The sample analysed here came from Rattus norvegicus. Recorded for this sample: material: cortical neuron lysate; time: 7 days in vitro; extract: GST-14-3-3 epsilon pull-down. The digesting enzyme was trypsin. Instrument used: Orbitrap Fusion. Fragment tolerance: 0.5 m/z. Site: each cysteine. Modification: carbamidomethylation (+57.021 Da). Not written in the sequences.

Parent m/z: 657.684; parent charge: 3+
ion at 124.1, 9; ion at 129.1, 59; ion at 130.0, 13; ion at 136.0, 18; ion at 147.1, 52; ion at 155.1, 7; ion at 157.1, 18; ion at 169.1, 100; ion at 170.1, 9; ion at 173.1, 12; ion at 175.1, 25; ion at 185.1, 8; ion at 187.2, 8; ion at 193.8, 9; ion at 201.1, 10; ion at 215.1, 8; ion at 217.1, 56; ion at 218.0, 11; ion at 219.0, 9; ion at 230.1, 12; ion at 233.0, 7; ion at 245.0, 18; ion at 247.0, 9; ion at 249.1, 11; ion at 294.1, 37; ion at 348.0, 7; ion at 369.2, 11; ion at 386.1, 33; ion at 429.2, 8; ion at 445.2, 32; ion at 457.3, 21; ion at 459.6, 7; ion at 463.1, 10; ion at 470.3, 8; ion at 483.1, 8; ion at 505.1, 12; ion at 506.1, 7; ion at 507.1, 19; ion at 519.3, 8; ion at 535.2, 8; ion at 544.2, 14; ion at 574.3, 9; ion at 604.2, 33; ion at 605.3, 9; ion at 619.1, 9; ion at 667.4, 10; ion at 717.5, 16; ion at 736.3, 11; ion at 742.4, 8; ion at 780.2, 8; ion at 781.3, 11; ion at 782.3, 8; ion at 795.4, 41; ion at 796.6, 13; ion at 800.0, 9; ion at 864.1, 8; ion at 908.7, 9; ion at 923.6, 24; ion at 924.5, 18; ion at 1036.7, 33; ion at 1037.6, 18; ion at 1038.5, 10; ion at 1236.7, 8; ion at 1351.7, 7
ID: LMEDMDTVIKPRPQVAK
Confidence in the match: confident, 99%
PTMs: none
Calculated mass: 1970.0329 Da
Matched intensity: 40%
Bonds covered: 9 of 16
From protein: Calmodulin-regulated spectrin-associated protein 2 (Camsap2, D4AEC2)
Taxon: Rattus norvegicus
Neutral mass: 1970.030 Da
Residues whose order the peaks leave open: L1-M2, E3-D4, T7-V8, P11-P13, Q14-A16
Peak annotations: {"129.1": "y1-18", "147.1": "y1", "201.1": "y2-17", "217.1": "a2", "245.0": "b2", "445.2": "y4", "519.3": "y9^2+", "619.1": "y11^2+", "667.4": "y12-18^2+", "742.4": "y13^2+", "795.4": "y7", "796.6": "y7 iso1", "864.1": "y15^2+", "923.6": "y8", "924.5": "y8 iso1", "1036.7": "y9", "1037.6": "y9 iso1", "1236.7": "y11", "1351.7": "y12"}